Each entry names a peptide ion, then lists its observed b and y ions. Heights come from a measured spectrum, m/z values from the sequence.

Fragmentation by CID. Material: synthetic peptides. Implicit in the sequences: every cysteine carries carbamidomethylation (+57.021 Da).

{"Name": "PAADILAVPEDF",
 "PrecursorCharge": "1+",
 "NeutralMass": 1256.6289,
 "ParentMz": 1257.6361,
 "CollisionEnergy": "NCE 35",
 "data": [[1092.557, 0.10, "b11"], [977.530, 0.02, "b10"], [790.398, 0.04, "y7"], [751.435, 1.00, "b8"], [652.366, 0.31, "b7"], [606.277, 0.02, "y5"], [581.329, 0.07, "b6"], [507.209, 0.04, "y4"], [468.245, 0.02, "b5"], [355.161, 0.04, "b4"]]}

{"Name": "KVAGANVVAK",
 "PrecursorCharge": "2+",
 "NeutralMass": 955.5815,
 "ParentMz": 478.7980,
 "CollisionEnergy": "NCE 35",
 "data": [[828.494, 0.58, "y9"], [810.483, 0.10, "b9"], [739.446, 0.10, "b8"], [729.425, 1.00, "y8"], [658.388, 0.16, "y7"], [640.378, 0.10, "b7"], [601.367, 0.03, "y6"], [530.330, 0.02, "y5"], [427.266, 0.02, "b5"], [370.227, 0.01, "b8++"], [356.229, 0.01, "b4"], [320.692, 0.04, "b7++"], [317.218, 0.03, "y3"], [299.208, 0.03, "b3"], [271.158, 0.02, "b6++"], [228.171, 0.09, "b2"], [218.150, 0.07, "y2"], [147.113, 0.02, "y1"]]}

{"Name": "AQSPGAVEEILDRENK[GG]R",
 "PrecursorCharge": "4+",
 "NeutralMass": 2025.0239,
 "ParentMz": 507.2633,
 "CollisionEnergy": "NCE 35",
 "data": [[870.455, 0.02, "y14++"], [869.400, 0.04, "b9"], [757.900, 0.02, "y11++"], [740.357, 0.02, "b8"], [708.365, 0.20, "y10++"], [660.342, 0.04, "y4"], [652.336, 0.02, "y16+++"], [643.844, 0.41, "y9++"], [611.315, 0.07, "b7"], [609.650, 1.00, "y15+++"], [580.639, 0.20, "y14+++"], [579.323, 0.26, "y8++"], [548.288, 0.02, "y13+++"], [531.300, 0.01, "y3"], [522.781, 0.42, "y7++"], [512.246, 0.05, "b6"], [472.579, 0.08, "y10+++"], [466.239, 0.16, "y6++"], [441.209, 0.02, "b5"], [429.565, 0.02, "y9+++"], [417.257, 0.02, "y2"], [408.725, 0.04, "y5++"], [386.551, 0.03, "y8+++"], [348.856, 0.01, "y7+++"], [287.135, 0.03, "b3"], [200.103, 0.06, "b2"]]}

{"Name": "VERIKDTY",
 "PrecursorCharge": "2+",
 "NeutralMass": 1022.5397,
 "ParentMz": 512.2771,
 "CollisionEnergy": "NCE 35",
 "data": [[842.473, 0.16, "b7"], [741.425, 0.65, "b6"], [639.335, 0.04, "y5"], [626.398, 0.34, "b5"], [526.251, 0.11, "y4"], [498.303, 0.72, "b4"], [462.743, 0.04, "y7++"], [421.740, 1.00, "b7++"], [398.156, 0.43, "y3"], [385.219, 0.03, "b3"], [371.216, 0.02, "b6++"], [320.171, 0.01, "y5++"], [283.129, 0.41, "y2"], [249.655, 0.01, "b4++"], [182.081, 0.26, "y1"]]}

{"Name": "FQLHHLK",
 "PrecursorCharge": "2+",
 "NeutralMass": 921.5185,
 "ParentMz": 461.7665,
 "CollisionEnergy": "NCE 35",
 "data": [[776.420, 0.32, "b6"], [775.457, 0.03, "y6"], [663.336, 0.17, "b5"], [647.399, 1.00, "y5"], [534.315, 0.36, "y4"], [526.277, 0.13, "b4"], [397.256, 0.27, "y3"], [389.218, 0.14, "b3"], [388.714, 0.10, "b6++"], [324.203, 0.02, "y5++"], [276.134, 0.50, "b2"], [260.197, 0.12, "y2"], [147.113, 0.06, "y1"]]}

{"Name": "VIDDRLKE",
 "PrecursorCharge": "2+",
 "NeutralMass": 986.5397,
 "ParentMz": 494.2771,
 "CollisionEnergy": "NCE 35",
 "data": [[888.479, 0.08, "y7"], [840.494, 0.17, "b7"], [775.394, 1.00, "y6"], [712.399, 0.14, "b6"], [660.367, 0.17, "y5"], [599.315, 0.04, "b5"], [545.341, 0.16, "y4"], [444.743, 0.25, "y7++"], [443.214, 0.07, "b4"], [420.751, 0.10, "b7++"], [389.239, 0.02, "y3"], [388.201, 0.15, "y6++"], [330.687, 0.06, "y5++"], [328.187, 0.07, "b3"], [276.155, 0.08, "y2"], [213.160, 0.17, "b2"], [148.060, 0.04, "y1"]]}

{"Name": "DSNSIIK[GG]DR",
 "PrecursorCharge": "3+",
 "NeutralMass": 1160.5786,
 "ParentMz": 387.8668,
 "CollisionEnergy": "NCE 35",
 "data": [[758.452, 0.03, "y5"], [645.368, 0.25, "y4"], [630.309, 0.09, "b6"], [532.284, 0.50, "y3"], [523.783, 0.37, "y8++"], [517.225, 0.25, "b5"], [494.241, 0.05, "b8++"], [480.267, 0.88, "y7++"], [436.727, 0.04, "b7++"], [423.246, 0.35, "y6++"], [404.141, 0.13, "b4"], [379.730, 0.41, "y5++"], [323.188, 1.00, "y4++"], [317.109, 0.04, "b3"], [290.146, 0.33, "y2"], [266.646, 0.90, "y3++"], [203.066, 0.21, "b2"], [175.119, 0.36, "y1"]]}

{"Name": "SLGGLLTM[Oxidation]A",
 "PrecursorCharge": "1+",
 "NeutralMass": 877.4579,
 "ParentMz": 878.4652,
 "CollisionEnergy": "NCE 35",
 "data": [[791.433, 0.03, "y8"], [789.417, 0.97, "b8"], [678.349, 1.00, "y7"], [642.382, 0.56, "b7"], [621.328, 0.19, "y6"], [564.306, 0.15, "y5"], [541.334, 0.37, "b6"], [451.222, 0.52, "y4"], [428.250, 0.10, "b5"], [338.138, 0.41, "y3"]]}

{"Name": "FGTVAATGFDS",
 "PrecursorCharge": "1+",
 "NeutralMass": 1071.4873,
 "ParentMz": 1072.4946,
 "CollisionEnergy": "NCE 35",
 "data": [[967.452, 1.00, "b10"], [868.405, 0.04, "y9"], [852.425, 0.25, "b9"], [767.357, 0.10, "y8"], [705.357, 0.09, "b8"], [668.289, 0.26, "y7"], [648.335, 0.13, "b7"], [597.251, 0.31, "y6"], [547.287, 0.17, "b6"], [526.214, 0.12, "y5"], [476.250, 0.08, "b5"], [425.167, 0.02, "y4"]]}

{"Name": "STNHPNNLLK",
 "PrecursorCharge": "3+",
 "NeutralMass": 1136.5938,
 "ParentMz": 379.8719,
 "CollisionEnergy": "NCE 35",
 "data": [[698.420, 0.06, "y6"], [525.788, 0.26, "y9++"], [496.251, 0.03, "b9++"], [487.324, 0.04, "y4"], [475.264, 1.00, "y8++"], [440.189, 0.10, "b4"], [418.243, 0.05, "y7++"], [349.713, 0.75, "y6++"], [260.197, 0.04, "y2"], [189.087, 0.13, "b2"], [147.113, 0.04, "y1"], [130.602, 0.03, "y2++"]]}

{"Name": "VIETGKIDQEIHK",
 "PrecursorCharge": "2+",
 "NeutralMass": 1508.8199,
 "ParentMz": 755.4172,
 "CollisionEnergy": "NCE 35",
 "data": [[1363.722, 0.10, "b12"], [1297.675, 0.19, "y11"], [1226.663, 0.65, "b11"], [1168.632, 0.25, "y10"], [1113.579, 0.26, "b10"], [1067.584, 0.35, "y9"], [1010.563, 0.17, "y8"], [984.536, 0.07, "b9"], [882.468, 0.56, "y7"], [856.477, 0.60, "b8"], [769.384, 0.36, "y6"], [741.451, 0.27, "b7"], [705.883, 0.26, "y12++"], [682.364, 1.00, "b12++"], [654.357, 0.48, "y5"], [649.341, 0.79, "y11++"], [628.366, 0.18, "b6"], [613.835, 0.06, "b11++"], [584.820, 0.42, "y10++"], [557.293, 0.02, "b10++"], [534.296, 0.06, "y9++"], [526.298, 0.13, "y4"], [505.785, 0.04, "y8++"], [500.271, 0.06, "b5"], [492.772, 0.02, "b9++"], [443.250, 0.07, "b4"], [397.256, 0.14, "y3"], [371.229, 0.02, "b7++"], [342.202, 0.07, "b3"], [284.172, 0.19, "y2"], [213.160, 0.01, "b2"]]}

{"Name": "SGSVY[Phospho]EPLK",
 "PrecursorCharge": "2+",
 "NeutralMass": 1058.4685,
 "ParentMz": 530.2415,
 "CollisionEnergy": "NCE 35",
 "data": [[915.422, 0.12, "y7"], [913.370, 0.07, "b8"], [828.390, 0.28, "y6"], [800.286, 0.02, "b7"], [729.322, 1.00, "y5"], [703.233, 0.11, "b6"], [574.191, 0.04, "b5"], [486.292, 0.35, "y4"], [458.215, 0.86, "y7++"], [414.699, 0.09, "y6++"], [357.250, 0.11, "y3"], [331.161, 0.11, "b4"], [260.197, 0.01, "y2"], [232.093, 0.13, "b3"]]}

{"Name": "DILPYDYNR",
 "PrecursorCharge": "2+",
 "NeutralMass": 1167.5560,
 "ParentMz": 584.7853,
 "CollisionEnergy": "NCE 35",
 "data": [[940.452, 0.11, "y7"], [827.368, 1.00, "y6"], [730.315, 0.02, "y5"], [567.252, 0.06, "y4"], [470.730, 0.46, "y7++"], [452.225, 0.01, "y3"], [414.188, 0.34, "y6++"], [342.202, 0.25, "b3"], [229.118, 0.25, "b2"]]}